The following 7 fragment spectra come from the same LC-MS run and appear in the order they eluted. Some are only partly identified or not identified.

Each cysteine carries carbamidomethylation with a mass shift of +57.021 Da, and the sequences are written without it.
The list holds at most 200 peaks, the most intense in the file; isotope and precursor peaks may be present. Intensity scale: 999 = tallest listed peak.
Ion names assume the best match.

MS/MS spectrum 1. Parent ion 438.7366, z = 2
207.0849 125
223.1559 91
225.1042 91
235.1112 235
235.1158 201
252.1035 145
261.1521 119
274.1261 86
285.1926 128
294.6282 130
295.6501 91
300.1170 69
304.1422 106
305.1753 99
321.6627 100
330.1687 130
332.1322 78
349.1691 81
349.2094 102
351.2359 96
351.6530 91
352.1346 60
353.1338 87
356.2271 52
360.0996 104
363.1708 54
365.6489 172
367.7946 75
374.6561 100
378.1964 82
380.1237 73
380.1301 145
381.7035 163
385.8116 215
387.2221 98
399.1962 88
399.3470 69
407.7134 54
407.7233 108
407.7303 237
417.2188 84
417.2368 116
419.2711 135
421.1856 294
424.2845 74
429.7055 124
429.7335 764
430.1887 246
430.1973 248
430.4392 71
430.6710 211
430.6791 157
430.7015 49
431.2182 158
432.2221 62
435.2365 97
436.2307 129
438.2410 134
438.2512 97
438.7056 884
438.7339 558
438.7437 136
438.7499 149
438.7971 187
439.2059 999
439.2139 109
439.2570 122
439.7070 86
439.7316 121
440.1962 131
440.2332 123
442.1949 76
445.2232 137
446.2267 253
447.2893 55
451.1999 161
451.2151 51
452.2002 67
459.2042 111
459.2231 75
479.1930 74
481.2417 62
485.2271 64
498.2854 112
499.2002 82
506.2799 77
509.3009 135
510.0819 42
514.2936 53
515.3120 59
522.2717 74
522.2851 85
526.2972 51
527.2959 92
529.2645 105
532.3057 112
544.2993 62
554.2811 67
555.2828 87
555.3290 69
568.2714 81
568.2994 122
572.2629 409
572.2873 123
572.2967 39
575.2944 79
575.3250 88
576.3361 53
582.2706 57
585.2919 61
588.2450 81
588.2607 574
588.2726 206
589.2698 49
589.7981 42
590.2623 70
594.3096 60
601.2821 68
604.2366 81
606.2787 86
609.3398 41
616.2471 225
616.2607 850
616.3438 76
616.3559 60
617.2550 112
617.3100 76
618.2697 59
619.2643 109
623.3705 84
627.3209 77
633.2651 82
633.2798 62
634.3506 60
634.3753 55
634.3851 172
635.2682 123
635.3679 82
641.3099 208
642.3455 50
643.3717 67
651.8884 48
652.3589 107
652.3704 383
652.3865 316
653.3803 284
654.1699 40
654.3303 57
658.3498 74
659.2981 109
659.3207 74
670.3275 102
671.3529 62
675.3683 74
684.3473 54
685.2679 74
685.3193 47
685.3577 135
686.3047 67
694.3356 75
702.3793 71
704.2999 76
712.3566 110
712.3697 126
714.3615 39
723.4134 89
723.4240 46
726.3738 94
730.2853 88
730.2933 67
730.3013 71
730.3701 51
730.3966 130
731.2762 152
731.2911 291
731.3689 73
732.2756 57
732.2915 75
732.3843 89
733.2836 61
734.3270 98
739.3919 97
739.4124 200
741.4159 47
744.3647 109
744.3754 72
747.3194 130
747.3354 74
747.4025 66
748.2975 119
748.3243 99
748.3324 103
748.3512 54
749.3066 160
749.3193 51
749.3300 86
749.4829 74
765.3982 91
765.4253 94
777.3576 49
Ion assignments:
ion	m/z
y3 +SAK	305.1753
y6 +PHI	652.3704
b4	459.2042
b5 +I	572.2873
b6 +S	659.3207
b2-H2O	207.0849
b5-H2O	554.2811
b6-H2O	641.3099
precursor(2+)	438.7339
Sequence: HSPHISAK
Confidence: 0.85
Formula: C38H61N13O11; Matched intensity: 7%; Backbone bonds with an ion: 4 of 7; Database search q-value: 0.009; Measured neutral mass: 875.459 Da

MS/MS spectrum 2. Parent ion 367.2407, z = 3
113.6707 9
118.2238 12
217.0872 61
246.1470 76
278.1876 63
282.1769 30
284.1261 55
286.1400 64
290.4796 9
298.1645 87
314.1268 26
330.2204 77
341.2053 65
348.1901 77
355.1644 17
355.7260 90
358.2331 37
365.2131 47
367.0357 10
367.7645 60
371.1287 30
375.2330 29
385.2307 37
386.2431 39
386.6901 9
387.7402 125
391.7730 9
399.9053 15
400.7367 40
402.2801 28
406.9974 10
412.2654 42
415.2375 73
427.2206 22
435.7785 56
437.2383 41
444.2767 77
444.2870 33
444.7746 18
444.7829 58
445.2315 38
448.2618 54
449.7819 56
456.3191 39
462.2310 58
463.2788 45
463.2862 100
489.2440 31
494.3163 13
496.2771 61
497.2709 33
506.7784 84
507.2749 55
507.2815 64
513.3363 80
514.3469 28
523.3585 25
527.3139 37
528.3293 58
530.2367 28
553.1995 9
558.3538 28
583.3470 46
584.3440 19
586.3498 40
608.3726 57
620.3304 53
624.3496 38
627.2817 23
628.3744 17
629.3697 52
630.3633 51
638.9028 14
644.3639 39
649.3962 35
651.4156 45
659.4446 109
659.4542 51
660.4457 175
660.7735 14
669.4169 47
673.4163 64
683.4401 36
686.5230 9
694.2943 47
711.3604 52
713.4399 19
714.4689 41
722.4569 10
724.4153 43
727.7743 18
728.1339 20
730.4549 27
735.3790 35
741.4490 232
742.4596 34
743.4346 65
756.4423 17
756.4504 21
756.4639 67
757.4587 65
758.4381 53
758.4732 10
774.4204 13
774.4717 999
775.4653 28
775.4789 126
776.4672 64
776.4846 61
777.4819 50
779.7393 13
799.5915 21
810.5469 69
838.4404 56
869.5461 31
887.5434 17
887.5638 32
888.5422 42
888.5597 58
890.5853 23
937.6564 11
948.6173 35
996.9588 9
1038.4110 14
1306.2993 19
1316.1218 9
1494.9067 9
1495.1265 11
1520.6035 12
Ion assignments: no assignments
Sequence: no confident match
Measured neutral mass: 1098.700 Da

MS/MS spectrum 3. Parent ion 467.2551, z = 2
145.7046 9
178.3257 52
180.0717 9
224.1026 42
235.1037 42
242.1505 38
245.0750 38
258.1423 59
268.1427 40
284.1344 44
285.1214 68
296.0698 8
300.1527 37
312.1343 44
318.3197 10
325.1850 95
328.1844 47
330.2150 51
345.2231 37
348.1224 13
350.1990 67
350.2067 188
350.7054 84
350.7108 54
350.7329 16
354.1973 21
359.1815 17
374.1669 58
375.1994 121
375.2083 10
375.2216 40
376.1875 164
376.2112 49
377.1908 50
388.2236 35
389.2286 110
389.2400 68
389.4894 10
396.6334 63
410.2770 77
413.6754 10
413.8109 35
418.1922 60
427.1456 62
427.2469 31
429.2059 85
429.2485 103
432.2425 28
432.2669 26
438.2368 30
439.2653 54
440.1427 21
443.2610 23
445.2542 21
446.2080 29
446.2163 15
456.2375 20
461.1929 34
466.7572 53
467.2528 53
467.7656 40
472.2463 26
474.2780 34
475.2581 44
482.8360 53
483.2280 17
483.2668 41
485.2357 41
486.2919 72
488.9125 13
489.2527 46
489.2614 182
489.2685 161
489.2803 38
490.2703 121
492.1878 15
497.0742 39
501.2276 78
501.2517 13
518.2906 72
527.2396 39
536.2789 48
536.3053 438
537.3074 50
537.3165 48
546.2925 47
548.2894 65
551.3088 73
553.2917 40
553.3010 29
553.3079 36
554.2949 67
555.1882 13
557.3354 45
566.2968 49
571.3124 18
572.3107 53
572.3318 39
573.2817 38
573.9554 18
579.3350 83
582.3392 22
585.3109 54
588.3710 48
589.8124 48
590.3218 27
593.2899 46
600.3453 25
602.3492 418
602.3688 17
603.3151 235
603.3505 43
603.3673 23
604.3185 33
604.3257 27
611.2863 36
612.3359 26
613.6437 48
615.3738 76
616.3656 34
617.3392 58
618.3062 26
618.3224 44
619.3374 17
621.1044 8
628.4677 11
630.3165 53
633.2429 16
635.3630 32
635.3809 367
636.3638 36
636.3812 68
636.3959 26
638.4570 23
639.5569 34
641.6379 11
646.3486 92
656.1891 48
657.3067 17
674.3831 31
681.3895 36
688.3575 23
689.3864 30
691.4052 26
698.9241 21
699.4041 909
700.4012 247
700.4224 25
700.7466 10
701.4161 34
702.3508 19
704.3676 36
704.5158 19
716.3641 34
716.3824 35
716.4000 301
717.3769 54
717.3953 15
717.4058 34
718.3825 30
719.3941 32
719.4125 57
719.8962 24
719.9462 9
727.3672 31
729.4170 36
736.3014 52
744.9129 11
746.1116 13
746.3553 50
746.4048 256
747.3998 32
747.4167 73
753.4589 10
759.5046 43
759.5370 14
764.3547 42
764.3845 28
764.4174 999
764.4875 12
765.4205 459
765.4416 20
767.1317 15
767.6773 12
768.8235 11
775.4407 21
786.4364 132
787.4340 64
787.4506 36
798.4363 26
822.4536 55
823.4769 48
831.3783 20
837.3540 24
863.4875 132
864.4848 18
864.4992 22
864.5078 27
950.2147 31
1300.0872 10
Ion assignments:
ion	m/z
y3 +IDK	375.2216
y4 +G	432.2425
y5 +G	489.2685
y6 +L	602.3492
y7 +P	699.4041
y7(2+)	350.2067
y8 +S	786.4364
b2 +FS	235.1037
y5-NH3	472.2463
y7-H2O	681.3895
precursor(2+)	467.2528
int(PLGG)	325.1850
int(PLGGID)	553.3010
y7(2+) isotope	350.7054
y7(2+) isotope	350.7108
y6 isotope	603.3505
y7 isotope	700.4012
y8 isotope	787.4340
Sequence: FSPLGGIDK
Confidence: 0.75
Measured neutral mass: 932.496 Da

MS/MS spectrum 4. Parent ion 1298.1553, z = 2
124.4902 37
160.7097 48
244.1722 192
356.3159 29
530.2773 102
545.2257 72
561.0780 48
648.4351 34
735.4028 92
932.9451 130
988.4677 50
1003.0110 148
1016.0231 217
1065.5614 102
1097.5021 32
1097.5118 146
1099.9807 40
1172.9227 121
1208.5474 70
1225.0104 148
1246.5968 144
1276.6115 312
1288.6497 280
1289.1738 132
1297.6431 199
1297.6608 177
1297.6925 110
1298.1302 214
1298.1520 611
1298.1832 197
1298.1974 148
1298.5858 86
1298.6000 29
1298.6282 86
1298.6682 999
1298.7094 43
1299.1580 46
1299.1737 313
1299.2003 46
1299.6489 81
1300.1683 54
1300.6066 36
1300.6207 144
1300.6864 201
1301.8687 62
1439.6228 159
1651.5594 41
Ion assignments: no assignments
Sequence: no reliable match
Measured neutral mass: 2594.296 Da

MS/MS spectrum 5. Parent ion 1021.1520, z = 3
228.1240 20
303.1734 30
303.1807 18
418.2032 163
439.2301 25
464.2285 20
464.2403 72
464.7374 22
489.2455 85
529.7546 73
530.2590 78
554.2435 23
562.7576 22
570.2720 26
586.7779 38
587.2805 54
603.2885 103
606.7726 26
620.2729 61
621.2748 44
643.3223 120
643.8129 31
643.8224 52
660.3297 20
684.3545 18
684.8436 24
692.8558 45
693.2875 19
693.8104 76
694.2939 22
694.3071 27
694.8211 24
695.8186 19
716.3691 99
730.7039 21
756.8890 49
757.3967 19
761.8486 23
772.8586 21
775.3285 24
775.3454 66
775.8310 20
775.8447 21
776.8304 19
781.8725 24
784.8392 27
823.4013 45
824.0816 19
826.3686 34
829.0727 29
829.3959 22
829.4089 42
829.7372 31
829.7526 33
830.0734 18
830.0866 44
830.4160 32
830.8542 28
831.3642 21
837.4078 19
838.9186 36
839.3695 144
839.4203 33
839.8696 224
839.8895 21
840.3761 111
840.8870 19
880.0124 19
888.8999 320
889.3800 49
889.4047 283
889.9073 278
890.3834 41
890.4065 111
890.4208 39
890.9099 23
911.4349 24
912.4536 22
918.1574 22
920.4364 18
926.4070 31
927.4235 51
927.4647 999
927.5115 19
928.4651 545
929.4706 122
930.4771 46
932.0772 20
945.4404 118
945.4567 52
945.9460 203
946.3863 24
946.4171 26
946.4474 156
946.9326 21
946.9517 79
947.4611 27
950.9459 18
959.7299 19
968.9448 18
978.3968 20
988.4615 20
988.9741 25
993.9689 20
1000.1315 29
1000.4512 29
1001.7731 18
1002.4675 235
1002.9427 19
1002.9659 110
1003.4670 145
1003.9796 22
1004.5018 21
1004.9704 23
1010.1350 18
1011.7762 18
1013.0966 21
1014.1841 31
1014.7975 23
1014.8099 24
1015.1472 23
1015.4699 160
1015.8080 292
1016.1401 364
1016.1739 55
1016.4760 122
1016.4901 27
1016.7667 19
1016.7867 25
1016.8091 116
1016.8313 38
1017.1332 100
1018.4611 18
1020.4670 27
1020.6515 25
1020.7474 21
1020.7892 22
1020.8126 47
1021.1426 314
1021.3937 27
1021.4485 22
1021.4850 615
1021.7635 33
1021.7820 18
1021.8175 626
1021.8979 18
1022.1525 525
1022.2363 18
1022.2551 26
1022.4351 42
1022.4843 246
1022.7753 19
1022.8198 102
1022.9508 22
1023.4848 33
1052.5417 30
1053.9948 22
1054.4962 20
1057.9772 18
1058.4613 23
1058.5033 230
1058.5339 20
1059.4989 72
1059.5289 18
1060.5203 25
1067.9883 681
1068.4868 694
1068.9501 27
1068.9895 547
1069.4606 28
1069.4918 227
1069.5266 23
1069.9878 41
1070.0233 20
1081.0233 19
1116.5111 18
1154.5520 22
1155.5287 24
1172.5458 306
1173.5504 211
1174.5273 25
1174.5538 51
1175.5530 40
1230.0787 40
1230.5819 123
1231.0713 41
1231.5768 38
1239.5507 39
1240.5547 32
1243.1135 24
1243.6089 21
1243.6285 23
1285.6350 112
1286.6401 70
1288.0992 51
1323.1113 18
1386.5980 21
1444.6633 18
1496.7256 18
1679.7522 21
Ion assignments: no assignments
Sequence: not identified
Measured neutral mass: 3060.434 Da

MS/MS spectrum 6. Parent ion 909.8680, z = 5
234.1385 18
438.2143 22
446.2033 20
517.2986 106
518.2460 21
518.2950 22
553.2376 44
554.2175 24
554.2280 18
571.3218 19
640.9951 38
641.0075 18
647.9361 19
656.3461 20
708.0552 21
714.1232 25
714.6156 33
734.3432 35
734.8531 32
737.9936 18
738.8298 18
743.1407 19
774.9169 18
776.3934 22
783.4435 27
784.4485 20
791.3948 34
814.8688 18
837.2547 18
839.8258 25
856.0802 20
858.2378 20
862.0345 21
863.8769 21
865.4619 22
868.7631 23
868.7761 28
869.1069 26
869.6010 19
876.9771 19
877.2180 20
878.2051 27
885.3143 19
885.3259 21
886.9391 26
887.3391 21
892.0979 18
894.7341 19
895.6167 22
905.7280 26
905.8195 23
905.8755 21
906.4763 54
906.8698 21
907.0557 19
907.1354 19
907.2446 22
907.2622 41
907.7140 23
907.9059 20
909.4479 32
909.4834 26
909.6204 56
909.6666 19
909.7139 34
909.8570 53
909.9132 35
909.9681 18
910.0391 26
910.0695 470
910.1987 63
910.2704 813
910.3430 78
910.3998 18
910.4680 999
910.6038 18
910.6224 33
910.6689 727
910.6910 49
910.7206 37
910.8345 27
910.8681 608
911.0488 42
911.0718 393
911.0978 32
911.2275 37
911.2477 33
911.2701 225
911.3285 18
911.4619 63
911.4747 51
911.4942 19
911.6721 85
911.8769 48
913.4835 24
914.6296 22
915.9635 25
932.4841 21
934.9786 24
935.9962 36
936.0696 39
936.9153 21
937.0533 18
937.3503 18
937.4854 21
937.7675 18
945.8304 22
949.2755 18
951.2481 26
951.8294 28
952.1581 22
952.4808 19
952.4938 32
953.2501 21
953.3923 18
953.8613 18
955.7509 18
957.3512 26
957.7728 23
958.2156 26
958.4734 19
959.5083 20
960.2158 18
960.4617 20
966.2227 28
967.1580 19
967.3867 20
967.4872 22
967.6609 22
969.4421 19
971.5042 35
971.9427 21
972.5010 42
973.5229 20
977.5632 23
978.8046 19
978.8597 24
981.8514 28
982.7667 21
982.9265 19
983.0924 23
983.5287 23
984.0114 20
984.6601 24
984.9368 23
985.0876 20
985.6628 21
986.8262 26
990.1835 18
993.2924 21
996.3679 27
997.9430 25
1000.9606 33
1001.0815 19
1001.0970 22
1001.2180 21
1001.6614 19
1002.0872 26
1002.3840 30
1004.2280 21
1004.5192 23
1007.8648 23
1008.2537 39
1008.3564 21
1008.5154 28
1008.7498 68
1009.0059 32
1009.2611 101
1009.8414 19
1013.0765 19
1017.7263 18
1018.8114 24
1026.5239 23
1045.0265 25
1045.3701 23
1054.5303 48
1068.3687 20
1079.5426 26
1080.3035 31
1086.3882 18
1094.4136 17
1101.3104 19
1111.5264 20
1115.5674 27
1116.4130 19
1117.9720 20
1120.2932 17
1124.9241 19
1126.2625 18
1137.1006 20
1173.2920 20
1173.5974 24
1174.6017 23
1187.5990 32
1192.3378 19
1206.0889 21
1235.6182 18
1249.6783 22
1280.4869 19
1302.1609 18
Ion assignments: no assignments
Sequence: no reliable match
Measured neutral mass: 4544.304 Da

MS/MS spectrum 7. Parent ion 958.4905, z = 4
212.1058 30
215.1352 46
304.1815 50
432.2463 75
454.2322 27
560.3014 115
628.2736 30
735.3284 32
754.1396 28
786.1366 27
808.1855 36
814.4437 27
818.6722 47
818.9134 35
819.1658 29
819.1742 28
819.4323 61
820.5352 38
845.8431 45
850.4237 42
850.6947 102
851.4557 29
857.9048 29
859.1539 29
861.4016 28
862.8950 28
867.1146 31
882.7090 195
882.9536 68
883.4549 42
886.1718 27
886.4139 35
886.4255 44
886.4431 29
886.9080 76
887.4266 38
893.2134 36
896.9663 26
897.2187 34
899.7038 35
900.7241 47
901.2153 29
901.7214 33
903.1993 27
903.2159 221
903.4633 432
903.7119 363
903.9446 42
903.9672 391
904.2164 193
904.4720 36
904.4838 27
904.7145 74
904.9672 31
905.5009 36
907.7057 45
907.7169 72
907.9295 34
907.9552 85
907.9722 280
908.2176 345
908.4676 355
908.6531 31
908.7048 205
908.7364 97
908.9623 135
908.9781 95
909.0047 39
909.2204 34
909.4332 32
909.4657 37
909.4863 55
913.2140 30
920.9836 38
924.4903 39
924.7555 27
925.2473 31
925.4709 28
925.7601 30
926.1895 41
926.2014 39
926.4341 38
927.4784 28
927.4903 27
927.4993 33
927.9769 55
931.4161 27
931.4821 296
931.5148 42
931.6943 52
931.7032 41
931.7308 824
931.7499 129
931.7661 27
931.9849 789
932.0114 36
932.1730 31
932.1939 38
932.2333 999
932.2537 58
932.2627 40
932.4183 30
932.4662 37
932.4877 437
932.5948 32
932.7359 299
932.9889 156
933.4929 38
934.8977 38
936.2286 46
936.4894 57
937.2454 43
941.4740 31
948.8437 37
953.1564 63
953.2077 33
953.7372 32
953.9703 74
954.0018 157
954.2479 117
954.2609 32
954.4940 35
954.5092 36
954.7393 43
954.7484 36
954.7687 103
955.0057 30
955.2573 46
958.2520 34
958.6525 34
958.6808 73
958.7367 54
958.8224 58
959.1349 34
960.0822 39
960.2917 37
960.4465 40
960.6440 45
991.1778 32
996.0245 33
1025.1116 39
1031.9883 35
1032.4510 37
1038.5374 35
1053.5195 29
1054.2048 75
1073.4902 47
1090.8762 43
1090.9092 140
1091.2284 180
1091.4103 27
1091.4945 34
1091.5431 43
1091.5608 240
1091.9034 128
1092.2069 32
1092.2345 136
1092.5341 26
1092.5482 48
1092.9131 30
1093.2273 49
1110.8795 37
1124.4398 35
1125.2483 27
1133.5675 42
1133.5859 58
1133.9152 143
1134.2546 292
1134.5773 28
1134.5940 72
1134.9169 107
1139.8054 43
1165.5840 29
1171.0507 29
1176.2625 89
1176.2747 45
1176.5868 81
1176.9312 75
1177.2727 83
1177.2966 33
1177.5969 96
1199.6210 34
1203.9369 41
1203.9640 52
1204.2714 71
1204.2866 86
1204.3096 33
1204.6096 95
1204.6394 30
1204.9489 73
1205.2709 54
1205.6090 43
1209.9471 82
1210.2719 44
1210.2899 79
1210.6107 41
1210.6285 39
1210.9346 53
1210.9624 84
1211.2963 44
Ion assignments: no assignments
Sequence: unidentified
Measured neutral mass: 3829.933 Da

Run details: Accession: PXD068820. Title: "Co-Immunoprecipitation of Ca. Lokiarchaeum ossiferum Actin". Origin (species): Candidatus Lokiarchaeum ossiferum. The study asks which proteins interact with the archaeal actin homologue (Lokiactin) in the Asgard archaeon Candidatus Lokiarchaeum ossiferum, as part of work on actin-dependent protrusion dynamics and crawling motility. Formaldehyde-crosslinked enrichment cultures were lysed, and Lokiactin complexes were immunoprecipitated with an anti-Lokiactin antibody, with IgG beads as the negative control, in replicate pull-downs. Mild formaldehyde crosslinking, detergent lysis, anti-Lokiactin or IgG magnetic-bead IP; on-bead LysC/trypsin digestion, C18 StageTips; nanoLC (Aurora C18, 60 min gradient) on timsTOF HT in DDA-PASEF mode; FragPipe label-free quantification. Sample details: material: formaldehyde-crosslinked cell lysate; treatment: anti-Lokiactin antibody pull-down; extract: immunoprecipitation, on-bead digest. The peptides come from proteins digested with trypsin. Data acquired on timsTOF HT.